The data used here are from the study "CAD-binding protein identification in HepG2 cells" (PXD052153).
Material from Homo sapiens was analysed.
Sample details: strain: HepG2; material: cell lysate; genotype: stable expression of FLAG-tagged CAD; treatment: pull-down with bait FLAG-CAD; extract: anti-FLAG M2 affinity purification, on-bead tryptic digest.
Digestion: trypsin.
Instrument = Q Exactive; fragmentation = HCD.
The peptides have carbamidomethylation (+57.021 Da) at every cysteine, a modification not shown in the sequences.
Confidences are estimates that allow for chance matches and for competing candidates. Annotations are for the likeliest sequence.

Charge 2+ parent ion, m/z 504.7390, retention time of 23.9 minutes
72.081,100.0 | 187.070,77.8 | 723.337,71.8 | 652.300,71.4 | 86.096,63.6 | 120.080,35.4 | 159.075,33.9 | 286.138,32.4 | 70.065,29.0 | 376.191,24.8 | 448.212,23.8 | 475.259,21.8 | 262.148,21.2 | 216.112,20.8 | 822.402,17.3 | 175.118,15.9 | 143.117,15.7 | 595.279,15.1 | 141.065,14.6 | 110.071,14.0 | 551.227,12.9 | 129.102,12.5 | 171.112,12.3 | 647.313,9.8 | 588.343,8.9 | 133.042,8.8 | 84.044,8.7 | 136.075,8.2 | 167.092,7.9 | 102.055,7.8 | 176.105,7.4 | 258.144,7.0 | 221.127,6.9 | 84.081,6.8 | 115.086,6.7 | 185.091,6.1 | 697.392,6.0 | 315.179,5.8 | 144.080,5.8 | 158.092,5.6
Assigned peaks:
- y1 +R, 175.118
- y2 +S, 262.148
- y4 +GE, 448.212
- y5 +F, 595.279
- y6 +G, 652.300
- y7 +A, 723.337
- y8 +V, 822.402
- b2 +GE, 187.070
- b3 +V, 286.138
- y1-NH3, 158.092
- a2, 159.075
- a3, 258.144
- int VA-CO, 143.117
- int VA, 171.112
- imm. V, 72.081
- imm. E-H2O, 84.044
- imm. E, 102.055
- imm. F, 120.080
Proposed peptide: GEVAGFGESR - high
PTMs: none
Molecular formula: C42H65N13O16
Calculated mass: 1007.4672 Da
Precursor mass error: -3.7 ppm
Bonds covered: 7 of 9
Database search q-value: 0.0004
Protein match: Multifunctional protein CAD (CAD, P27708)
Residues: 1286-1295
Observed mass: 1007.463 Da
Order not fixed by the main ion series: G1-E2, G7-E8